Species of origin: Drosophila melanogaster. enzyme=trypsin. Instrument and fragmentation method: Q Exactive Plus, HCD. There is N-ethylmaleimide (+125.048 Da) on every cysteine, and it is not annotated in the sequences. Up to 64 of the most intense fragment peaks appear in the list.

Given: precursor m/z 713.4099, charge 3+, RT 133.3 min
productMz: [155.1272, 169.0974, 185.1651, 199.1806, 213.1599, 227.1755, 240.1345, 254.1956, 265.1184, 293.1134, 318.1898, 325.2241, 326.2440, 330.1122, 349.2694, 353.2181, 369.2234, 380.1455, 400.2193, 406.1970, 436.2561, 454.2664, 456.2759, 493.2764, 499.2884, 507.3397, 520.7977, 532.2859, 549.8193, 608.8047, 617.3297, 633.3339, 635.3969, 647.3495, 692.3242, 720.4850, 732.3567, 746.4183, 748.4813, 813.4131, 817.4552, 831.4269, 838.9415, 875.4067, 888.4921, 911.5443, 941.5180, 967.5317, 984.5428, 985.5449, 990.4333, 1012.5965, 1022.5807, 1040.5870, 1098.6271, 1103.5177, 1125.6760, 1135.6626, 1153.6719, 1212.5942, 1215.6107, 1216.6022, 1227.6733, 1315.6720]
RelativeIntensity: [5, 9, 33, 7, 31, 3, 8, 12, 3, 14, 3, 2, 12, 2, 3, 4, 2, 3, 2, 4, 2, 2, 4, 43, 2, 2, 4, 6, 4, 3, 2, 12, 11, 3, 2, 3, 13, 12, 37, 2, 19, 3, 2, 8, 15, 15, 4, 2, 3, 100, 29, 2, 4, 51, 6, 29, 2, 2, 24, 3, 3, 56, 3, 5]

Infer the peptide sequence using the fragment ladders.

The precursor ion (m/z 713.4099, charge 3+) has a neutral mass of 2137.208 Da.

The y ladder begins at 19.018 (water plus a proton) and is read from the C-terminus:
y1 155.1272: +136.1094 = K(+8.01)
y2 254.1956: +99.0684 = V
y3 369.2234: +115.0278 = D
y4 532.2859: +163.0625 = Y
y5 633.3339: +101.0480 = T
y6 746.4183: +113.0844 = L/I
y7 817.4552: +71.0369 = A
y8 888.4921: +71.0369 = A
y9 985.5449: +97.0528 = P
y10 1098.6271: +113.0822 = L/I
y11 1227.6733: +129.0462 = E
Final y -> MH+: 910.54 = a gap, left open

b ions in order from the N-terminus, measured from a proton (1.007):
b ion 349.2694: +348.2621 = a gap, left open
b ion 507.3397: +158.0703 = a gap that could be A + S, or G + T
b ion 635.3969: +128.0572 = a gap that could be Q, or A + G
b ion 748.4813: +113.0844 = L/I
b ion 911.5443: +163.0630 = Y
b ion 1040.5870: +129.0427 = E
b ion 1153.6719: +113.0849 = L/I

That gives {348.2621}{158.0703}{128.0572}LYELPAALTYDVK(+8.01); these steps do not settle the rest. L stands for leucine or isoleucine, which have the same mass.

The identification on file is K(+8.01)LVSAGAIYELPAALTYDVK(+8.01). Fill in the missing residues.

- K(+8.01)LV: calculated 348.262, observed 348.2621
- SA: calculated 158.069, observed 158.0703
- GA: calculated 128.059, observed 128.0572
Whole peptide: calculated 2137.201 Da, measured 2137.208.

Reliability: 0.99
Assigned peaks: 985.5449 [y9+], 1040.5870 [b10+], 493.2764 [y9++], 748.4813 [b8+], 185.1651 [internal-LV-CO], 213.1599 [internal-LV], 1153.6719 [b11+], 817.4552 [y7+], 888.4921 [y8+], 911.5443 [b9+], 293.1134 [internal-YE], 746.4183 [y6+], 254.1956 [y2+], 633.3339 [y5+], 635.3969 [b7+], 169.0974 [internal-PA], 240.1345 [internal-PAA], 532.2859 [y4+], 1098.6271 [y10+], 155.1272 [y1+], 353.2181 [internal-LPAA], 406.1970 [internal-IYE], 520.7977 [b10++], 549.8193 [y10++], 1022.5807 [b10-H2O+], 456.2759 [b9++], 265.1184 [internal-TY], 1227.6733 [y11+], 380.1455 [internal-TYD], 349.2694 [b3+], 720.4850 [a8+], 1125.6760 [a11+], 1012.5965 [a10+], 454.2664 [internal-PAALT], 369.2234 [y3+], 507.3397 [b5+], 967.5317 [y9-H2O+], 1135.6626 [b11-H2O+], 617.3297 [internal-PAALTY]